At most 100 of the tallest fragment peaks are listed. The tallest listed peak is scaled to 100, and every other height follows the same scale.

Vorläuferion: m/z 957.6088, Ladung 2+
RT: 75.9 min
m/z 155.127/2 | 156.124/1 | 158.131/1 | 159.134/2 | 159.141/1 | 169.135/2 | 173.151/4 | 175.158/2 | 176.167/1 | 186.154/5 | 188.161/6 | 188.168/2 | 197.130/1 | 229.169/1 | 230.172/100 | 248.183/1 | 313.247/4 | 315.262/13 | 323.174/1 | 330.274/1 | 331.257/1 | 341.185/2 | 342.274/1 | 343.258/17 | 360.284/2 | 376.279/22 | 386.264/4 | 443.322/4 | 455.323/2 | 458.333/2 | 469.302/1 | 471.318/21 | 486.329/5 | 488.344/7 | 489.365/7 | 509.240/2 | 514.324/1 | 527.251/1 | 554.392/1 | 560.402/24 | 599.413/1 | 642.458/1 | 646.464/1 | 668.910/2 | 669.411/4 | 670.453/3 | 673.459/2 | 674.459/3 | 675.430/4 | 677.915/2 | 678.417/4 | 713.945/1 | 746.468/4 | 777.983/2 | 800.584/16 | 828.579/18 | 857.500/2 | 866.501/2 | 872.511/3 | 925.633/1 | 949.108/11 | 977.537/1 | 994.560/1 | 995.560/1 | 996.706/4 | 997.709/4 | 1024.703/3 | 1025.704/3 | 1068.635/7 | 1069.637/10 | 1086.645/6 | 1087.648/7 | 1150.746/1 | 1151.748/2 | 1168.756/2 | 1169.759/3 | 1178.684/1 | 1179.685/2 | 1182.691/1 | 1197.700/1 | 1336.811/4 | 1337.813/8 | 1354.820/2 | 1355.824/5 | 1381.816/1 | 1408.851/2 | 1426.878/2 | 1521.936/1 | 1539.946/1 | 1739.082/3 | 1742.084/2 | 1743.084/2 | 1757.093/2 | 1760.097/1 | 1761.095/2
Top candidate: unidentified
Neutral mass: 1913.203 Da

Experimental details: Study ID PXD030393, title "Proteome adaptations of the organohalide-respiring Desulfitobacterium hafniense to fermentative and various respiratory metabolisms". Sample from Desulfitobacterium hafniense DCB-2. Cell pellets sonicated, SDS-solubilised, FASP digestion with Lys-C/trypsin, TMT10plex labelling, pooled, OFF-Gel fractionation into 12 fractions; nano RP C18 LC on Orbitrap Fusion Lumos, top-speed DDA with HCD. Sample conditions: strain: DCB-2; material: cells; extract: OFF-Gel peptide fraction; fraction: 11. The peptides result from digestion with trypsin. MS2 spectra: HCD, acquired on Orbitrap Fusion Lumos.